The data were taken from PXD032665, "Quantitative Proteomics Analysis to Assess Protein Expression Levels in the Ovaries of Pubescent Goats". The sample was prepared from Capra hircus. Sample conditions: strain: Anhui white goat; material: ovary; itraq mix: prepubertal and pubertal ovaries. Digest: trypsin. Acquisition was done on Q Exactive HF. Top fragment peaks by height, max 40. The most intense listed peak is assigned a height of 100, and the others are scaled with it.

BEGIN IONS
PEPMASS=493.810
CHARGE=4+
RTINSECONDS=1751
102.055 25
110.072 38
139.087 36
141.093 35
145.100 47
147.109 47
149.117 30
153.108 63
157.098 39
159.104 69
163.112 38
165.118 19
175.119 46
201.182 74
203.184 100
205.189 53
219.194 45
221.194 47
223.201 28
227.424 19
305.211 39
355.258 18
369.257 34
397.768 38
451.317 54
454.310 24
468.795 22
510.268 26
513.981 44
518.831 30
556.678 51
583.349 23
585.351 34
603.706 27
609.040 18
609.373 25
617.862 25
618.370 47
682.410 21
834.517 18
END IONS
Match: (+304.21)-K(+304.21)GIEESLRK(+304.21), probability 99%
PTMs: an iTRAQ 8-plex tag on the N-terminus, an iTRAQ 8-plex tag on K1 and an iTRAQ 8-plex tag on K9
Elemental formula: C66[13C]21H154N23[15N]3O24
Matched intensity: 24%
Bond coverage: 6 of 8
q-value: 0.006
Observed mass: 1971.211 Da
Stretches of unproven order: S6-R8
Fragment assignments: [(451.317, "y1"), (468.795, "y5(2+)"), (618.370, "y8(2+)"), (369.257, "b1(2+)"), (397.768, "b2(2+)"), (454.310, "b3(2+)"), (518.831, "b4(2+)"), (583.349, "b5(2+)"), (617.862, "b6-H2O(2+)"), (102.055, "immonium E"), (305.211, "whole tag")]